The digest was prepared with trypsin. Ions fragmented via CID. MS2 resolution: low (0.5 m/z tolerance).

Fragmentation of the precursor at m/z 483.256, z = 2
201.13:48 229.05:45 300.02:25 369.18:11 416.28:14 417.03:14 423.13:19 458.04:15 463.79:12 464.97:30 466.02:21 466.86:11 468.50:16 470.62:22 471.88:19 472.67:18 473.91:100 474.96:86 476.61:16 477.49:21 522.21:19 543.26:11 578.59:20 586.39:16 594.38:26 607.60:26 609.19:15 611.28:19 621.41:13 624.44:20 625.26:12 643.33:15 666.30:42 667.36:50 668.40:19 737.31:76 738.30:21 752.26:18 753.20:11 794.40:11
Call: DLAGSVTFR (near certain)
PTMs: none | Molecular formula: C42H68N12O14 | Calculated mass: 964.4978 Da | Backbone bonds with an ion: 5 of 8 | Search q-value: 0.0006 | Observed mass: 964.497 Da
Annotation:
201.13 48 a2
229.05 45 b2
300.02 25 b3
369.18 11 y7++
416.28 14 ?
417.03 14 ?
423.13 19 y3
458.04 15 ?
463.79 12 ?
464.97 30 ?
466.02 21 ?
466.86 11 ?
468.50 16 ?
470.62 22 ?
471.88 19 ?
472.67 18 ?
473.91 100 precursor-H2O++
474.96 86 ?
476.61 16 ?
477.49 21 ?
522.21 19 y4
543.26 11 b6
578.59 20 ?
586.39 16 ?
594.38 26 ?
607.60 26 ?
609.19 15 y5
611.28 19 ?
621.41 13 ?
624.44 20 ?
625.26 12 ?
643.33 15 ?
666.30 42 y6
667.36 50 ?
668.40 19 ?
737.31 76 y7
738.30 21 y7 M+1
752.26 18 ?
753.20 11 ?
794.40 11 ?